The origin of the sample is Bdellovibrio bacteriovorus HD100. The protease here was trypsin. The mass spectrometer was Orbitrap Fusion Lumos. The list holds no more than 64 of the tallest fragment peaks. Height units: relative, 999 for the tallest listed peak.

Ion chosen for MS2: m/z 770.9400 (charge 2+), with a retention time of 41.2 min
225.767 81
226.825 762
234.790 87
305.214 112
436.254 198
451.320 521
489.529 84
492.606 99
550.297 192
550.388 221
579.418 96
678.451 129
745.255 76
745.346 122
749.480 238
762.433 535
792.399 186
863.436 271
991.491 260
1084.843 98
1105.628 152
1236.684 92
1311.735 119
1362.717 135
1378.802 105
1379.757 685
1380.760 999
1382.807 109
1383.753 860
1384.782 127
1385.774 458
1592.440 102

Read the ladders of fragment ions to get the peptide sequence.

Precursor (2+) at m/z 770.9400: neutral mass 1539.865 Da.

y series, read from the C-terminus, beginning at water plus a proton (19.018):
y1 451.320: +432.302 = K(+304.21)
y2 550.388: +99.068 = V
y3 678.451: +128.063 = Q
y4 749.480: +71.029 = A
y(n) 1105.628: +356.148 = a gap, left open
How far from the last y ion to MH+? 435.24 = M with the terminal +304.21

b ladder (N-terminus first), start = proton (1.007):
b1 436.254: +435.247 = M with the terminal +304.21
b2 550.297: +114.043 = N
b4 792.399: +242.102 = possibly N + Q
b5 863.436: +71.037 = A
b6 991.491: +128.055 = Q
From the end of the b ladder to the whole peptide (MH+, less water): 531.37 = possibly K(+304.21) + V

That gives [+304.2071]-MN(242.102 Da)AQVK[+304.2071]; these steps do not settle the rest.

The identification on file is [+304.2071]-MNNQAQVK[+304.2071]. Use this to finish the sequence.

- NQ: calculated 242.102, observed 242.102
The whole peptide comes to 1539.869 Da, against 1539.865 measured.

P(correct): 99%
Labelled peaks: 305.214 tag ion, 436.254 b1, 451.320 y1, 550.297 b2, 550.388 y2, 678.451 y3, 749.480 y4, 762.433 p-NH3++, 792.399 b4, 863.436 b5, 991.491 b6, 1105.628 y7